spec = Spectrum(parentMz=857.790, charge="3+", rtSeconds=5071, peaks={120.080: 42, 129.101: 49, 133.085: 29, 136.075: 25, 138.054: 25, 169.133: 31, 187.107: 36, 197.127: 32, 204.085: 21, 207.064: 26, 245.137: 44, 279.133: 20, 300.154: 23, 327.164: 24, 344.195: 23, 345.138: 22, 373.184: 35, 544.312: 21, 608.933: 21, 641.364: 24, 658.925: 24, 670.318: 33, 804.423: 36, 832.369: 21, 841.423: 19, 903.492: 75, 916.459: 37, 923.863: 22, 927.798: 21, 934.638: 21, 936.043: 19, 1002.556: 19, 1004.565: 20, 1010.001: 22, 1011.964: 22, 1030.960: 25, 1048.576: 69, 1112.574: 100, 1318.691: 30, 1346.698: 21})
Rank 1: AQVKDVYVVTDQIPVFVTM[Oxidation]FQK, good, 90%
Modifications: oxidation on M19
Molecular formula: C119H187N27O34S
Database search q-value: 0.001
Protein match: Transmembrane glycoprotein NMB (GPNMB, Q14956)
Organism: Homo sapiens
Assignments: imm F at 120.080 | y1-H2O at 129.101 | imm Y at 136.075 | int PVF at 344.195 | int TDQ at 345.138 | int PVFVT at 544.312 | b6 at 641.364 | y5 at 670.318 | b7 at 804.423 | b8 at 903.492 | y7 at 916.459 | b9 at 1002.556 | y9-CH4SO at 1048.576 | y9 at 1112.574 | a12 at 1318.691 | b12 at 1346.698

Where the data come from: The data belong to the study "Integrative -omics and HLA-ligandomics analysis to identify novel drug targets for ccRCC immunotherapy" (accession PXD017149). Material from Homo sapiens was analysed. Conditions of this sample: material: tumor tissue; clinical group: clear cell renal cell carcinoma; extract: HLA class II peptides (Tü39 and L243 immunoprecipitation). Enzyme field: none; sample not digested. Peptides were fragmented with HCD and the spectra were recorded on LTQ Orbitrap.